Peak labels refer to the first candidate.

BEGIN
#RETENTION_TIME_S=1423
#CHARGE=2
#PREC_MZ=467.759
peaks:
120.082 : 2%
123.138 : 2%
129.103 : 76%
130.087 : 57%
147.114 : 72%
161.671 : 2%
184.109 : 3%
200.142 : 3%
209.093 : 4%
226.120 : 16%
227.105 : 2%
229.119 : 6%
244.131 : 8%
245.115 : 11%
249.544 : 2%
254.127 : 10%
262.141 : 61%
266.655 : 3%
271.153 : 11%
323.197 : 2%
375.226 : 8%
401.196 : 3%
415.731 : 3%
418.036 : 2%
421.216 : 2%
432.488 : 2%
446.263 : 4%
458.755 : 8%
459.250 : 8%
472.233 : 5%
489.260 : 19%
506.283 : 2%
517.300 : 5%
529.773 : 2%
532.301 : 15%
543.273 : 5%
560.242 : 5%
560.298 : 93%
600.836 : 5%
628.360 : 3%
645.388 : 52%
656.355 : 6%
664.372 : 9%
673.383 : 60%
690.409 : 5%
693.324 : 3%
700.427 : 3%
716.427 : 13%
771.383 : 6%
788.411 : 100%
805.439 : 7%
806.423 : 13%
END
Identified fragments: 147.114 y(1), 262.141 y(2), 375.226 y(3), 446.263 y(4), 517.300 y(5), 664.372 y(6), 271.153 b(2), 489.260 b(4), 560.298 b(5), 673.383 b(6), 788.411 b(7), 129.103 y(1)-H2O, 130.087 y(1)-NH3, 244.131 y(2)-H2O, 245.115 y(2)-NH3, 254.127 b(2)-NH3, 401.196 b(3)-NH3, 472.233 b(4)-NH3, 543.273 b(5)-NH3, 656.355 b(6)-NH3, 771.383 b(7)-NH3, 532.301 a(5), 645.388 a(6), 458.755 precursor-H2O^2, 459.250 precursor-NH3^2, 229.119 int. LD, 120.082 Imm-F
Assignment: NRFAALDK
Conf.: almost certain
Other possibilities: n/a
PTMs: none
Formula: C41H67N13O12
Cleavages seen: 6 of 7
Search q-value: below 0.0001
Order not shown by the fragments: N1-R2

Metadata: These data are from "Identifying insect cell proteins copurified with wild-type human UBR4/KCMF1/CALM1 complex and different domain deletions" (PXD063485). The sample was prepared from Trichoplusia ni. Experimental condition: strain: High Five cells; material: purified recombinant human UBR4/KCMF1/CALM1 complex with copurified insect proteins; extract: HisTrap affinity and size-exclusion purification. Peptides were produced with trypsin as the protease. The fragmentation method was HCD, and the measurements were made on Orbitrap Exploris 480.